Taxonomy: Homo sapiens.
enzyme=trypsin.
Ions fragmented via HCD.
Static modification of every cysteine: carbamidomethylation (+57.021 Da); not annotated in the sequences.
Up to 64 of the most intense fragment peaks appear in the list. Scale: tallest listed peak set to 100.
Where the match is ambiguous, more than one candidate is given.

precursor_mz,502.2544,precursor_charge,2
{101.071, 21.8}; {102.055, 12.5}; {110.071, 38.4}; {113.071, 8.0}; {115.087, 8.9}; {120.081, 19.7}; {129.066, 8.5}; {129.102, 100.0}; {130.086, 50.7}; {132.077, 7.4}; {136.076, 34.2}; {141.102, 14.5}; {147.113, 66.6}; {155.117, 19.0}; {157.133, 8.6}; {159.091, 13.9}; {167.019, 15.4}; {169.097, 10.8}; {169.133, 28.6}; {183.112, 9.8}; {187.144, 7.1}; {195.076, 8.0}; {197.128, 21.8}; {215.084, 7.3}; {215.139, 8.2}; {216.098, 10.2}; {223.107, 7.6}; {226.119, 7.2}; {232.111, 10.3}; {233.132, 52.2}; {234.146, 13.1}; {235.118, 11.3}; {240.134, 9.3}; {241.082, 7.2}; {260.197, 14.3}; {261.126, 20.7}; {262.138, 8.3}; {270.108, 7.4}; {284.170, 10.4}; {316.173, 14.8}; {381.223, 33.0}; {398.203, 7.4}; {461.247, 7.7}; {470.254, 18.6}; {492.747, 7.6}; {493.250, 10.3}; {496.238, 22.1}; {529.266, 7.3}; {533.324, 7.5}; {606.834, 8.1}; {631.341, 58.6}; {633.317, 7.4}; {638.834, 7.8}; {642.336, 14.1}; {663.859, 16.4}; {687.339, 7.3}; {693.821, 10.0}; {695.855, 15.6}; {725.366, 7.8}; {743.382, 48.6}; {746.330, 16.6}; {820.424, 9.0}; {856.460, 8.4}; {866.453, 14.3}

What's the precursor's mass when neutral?
1002.494 Da, the result of (m/z minus 1.00728) times 2.

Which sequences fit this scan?
#1 M[Oxidation]LTFNPHK (prob. 0.99)

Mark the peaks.
129.102 (y(1)-18), 147.113 (y(1)), 233.132 (a(2)), 130.086 (y(1)-17), 743.382 (y(6)), 110.071 (Imm-H), 381.223 (y(3)), 197.128 (b(2)-64), 261.126 (b(2)), 120.081 (Imm-F), 470.254 (precursor-64^2+), 642.336 (y(5)), 284.170 (y(2)), 493.250 (precursor-18^2+), 856.460 (y(7)), 725.366 (y(6)-18)

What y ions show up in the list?
y1, y2, y3, y5, y6 and y7.

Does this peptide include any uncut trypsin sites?
There are none.

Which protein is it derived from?
Cyclin-dependent kinase 4 (CDK4, P11802), residues 275 to 282 (not unique: other genes encoding it, 1).